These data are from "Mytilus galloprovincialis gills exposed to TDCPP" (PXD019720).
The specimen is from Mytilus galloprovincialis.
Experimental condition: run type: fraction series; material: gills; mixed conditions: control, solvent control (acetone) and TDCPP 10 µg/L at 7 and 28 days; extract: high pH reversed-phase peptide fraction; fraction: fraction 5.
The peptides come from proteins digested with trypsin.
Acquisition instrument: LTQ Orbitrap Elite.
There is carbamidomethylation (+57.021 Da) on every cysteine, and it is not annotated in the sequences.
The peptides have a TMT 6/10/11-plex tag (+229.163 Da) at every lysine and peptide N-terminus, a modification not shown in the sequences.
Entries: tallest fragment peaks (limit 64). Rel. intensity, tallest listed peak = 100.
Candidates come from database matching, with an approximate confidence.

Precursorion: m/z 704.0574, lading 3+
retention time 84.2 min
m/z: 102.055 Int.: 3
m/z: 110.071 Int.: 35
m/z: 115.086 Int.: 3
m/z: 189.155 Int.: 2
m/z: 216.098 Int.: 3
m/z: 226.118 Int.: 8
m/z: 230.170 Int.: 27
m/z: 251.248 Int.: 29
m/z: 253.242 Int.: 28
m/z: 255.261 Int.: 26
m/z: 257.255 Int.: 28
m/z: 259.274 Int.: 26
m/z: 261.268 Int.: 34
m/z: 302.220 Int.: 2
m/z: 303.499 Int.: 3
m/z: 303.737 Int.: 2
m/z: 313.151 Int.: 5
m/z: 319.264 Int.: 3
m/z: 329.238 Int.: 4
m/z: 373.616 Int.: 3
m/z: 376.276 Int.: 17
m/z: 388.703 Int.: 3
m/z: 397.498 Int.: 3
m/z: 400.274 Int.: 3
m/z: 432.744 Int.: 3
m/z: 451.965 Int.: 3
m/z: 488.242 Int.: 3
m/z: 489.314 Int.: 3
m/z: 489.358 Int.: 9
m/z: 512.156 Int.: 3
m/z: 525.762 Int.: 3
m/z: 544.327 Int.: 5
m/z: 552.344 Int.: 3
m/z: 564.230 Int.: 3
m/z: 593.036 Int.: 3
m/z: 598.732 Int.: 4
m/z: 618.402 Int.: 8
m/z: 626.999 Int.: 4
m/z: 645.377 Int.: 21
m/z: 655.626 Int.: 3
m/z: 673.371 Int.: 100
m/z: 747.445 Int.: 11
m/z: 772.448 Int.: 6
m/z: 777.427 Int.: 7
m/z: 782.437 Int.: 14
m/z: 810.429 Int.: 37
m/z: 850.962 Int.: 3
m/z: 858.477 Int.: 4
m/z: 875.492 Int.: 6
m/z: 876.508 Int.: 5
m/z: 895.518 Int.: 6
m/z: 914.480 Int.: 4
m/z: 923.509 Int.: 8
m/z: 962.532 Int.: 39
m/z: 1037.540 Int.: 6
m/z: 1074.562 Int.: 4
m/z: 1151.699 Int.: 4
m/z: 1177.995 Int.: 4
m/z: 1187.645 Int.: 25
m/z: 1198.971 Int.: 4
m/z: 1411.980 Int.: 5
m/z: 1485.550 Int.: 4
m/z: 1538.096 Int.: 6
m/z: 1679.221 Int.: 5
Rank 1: VASGEHLPQSQEELK [confident]
Precursor error: +1.5 ppm | Share of listed intensity explained: 56% | Cleavages seen: 11 of 14 | Protein match: 3-methylcrotonyl-CoA carboxylase alpha subunit (MGAL_10B020298, A0A8B6HQN1) | Taxon: Mytilus galloprovincialis | Neutral mass: 2109.150 Da
Ion assignments: 102.055 imm(E), 110.071 imm(H), 216.098 int. QS, 226.118 int. PQ, 230.170 whole tag, 313.151 int. PQS, 329.238 b1, 376.276 y1, 400.274 b2, 489.358 y2, 544.327 b4, 618.402 y3, 645.377 a5, 673.371 b5, 747.445 y4, 782.437 a6, 810.429 b6, 858.477 y5-NH3, 895.518 a7, 923.509 b7, 962.532 y6, 1187.645 y8